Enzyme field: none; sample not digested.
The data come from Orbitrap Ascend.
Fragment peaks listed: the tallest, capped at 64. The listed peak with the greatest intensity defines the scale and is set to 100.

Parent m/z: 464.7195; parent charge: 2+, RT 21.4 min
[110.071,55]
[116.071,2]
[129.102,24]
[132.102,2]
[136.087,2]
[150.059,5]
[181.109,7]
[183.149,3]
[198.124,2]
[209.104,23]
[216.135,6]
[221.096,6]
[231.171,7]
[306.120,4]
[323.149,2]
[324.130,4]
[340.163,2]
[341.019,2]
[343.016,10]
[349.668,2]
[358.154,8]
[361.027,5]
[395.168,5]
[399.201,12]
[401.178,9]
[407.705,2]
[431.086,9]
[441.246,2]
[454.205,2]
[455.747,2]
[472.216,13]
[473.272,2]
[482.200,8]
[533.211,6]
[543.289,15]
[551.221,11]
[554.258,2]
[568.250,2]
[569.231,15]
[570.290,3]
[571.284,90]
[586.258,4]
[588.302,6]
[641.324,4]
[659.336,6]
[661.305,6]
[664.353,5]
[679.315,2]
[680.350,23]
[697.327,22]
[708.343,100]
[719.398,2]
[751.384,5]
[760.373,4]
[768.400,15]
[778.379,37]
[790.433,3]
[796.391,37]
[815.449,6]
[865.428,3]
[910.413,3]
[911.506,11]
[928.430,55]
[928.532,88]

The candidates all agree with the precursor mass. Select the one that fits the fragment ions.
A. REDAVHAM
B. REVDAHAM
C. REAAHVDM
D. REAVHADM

A, REDAVHAM. Ion matches (b and y): 7 for A, 5 for B, 2 for C and 2 for D.

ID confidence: 99%
Peak identities:
150.06 → y(1) +M
221.10 → y(2) +A
358.15 → y(3) +H
401.18 → b(3) +RED
472.22 → b(4) +A
571.28 → b(5) +V
708.34 → b(6) +H
454.21 → b(4)-H2O
554.26 → b(5)-NH3
543.29 → a(5)
680.35 → a(6)
928.43 → precursor
110.07 → Imm-H
Probable co-eluting peptide: HADASSKVL (2+, m/z 464.25): y(1) 132.10, b(2) 209.10, y(2) 231.17, b(3) 324.13, b(4) 395.17, b(5) 482.20, b(6) 569.23, b(7) 697.33, y(7) 719.40, y(8) 790.43, b(8) 796.39